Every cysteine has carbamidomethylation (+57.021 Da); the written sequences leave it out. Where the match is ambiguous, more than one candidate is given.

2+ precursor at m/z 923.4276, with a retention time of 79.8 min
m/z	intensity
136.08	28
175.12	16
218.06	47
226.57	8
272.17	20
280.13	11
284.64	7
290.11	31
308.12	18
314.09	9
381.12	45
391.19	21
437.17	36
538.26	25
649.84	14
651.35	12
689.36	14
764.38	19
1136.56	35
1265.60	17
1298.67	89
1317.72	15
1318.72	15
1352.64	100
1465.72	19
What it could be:
#1 GCYLSEEELNIFSER | very high, 99%
Modifications: only the fixed ones; Calculated monoisotopic mass: 1844.8251 Da; Error: +8.4 ppm; Matched intensity: 54%; From protein: Guanine deaminase (Gda, Q9R111); Location: 280-294; Measured neutral mass: 1844.841 Da; Peptide ends: one end was not made by the enzyme; Residues the ladder does not order: G1-C2, E7-N10, S13-E14
Matched peaks:
- imm. Y, 136.08
- y1, 175.12
- b2, 218.06
- b3, 381.12
- y3, 391.19
- y4, 538.26
- y5, 651.35
- y9, 1136.56
- y10, 1265.60
- y11, 1352.64
- y12, 1465.72

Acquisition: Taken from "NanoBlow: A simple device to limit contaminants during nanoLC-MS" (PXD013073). The sample is from Mus musculus. Conditions of this sample: material: brain tryptic digest; dose: 100 ng peptide injected. Enzyme used for proteolysis: trypsin. Instrument: Q Exactive (fragmentation by HCD).